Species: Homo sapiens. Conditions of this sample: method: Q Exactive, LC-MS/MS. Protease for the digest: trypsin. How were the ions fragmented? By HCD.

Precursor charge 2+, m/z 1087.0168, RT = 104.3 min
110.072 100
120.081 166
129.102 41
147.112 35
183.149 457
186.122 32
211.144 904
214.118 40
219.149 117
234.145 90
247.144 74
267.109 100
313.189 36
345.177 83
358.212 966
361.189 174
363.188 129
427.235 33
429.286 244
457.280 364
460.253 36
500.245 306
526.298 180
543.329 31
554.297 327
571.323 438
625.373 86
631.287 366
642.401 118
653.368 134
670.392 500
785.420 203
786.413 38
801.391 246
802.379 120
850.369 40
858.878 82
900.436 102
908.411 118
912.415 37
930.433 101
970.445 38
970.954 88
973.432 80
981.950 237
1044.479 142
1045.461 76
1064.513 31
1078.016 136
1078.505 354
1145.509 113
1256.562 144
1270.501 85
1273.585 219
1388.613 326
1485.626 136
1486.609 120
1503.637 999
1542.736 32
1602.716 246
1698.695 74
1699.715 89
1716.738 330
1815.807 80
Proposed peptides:
1) PLFVNVN[Deamidated]DQTNEGIMHESK [99%]
Mods: deamidation on N7
Elemental formula: C93H145N25O33S
Monoisotopic mass: 2172.0157 Da
Share of listed intensity explained: 92%
Precursor neutral mass: 2172.019 Da
Stretches of unproven order: P1-L2, Q9-T10, G13-I14
Annotation:
y1 147.112
y2 234.145
y3 363.188
y4 500.245
y5 631.287
y7 801.391
y8 930.433
y9 1044.479
y11 1273.585
y12 1388.613
y13 1503.637
y14 1602.716
y15 1716.738
y15++ 858.878
y16 1815.807
y16++ 908.411
y17++ 981.950
b2 211.144
b3 358.212
b4 457.280
b5 571.323
b6 670.392
b7 785.420
b8 900.436
b14 1542.736
b17++ 970.445
y1-H2O 129.102
y3-H2O 345.177
y8-H2O 912.415
y11-NH3 1256.562
y13-H2O 1485.626
y13-NH3 1486.609
y15-NH3 1699.715
y15-NH3++ 850.369
y17-NH3++ 973.432
b5-NH3 554.297
b6-NH3 653.368
a2 183.149
a4 429.286
a5 543.329
a6 642.401
precursor-H2O++ 1078.016
precursor-NH3++ 1078.505
internal VN-CO 186.122
internal VN 214.118
internal FV-CO 219.149
internal FV 247.144
internal HE 267.109
internal VNV 313.189
internal FVN 361.189
internal FVNV 460.253
H immonium 110.072
F immonium 120.081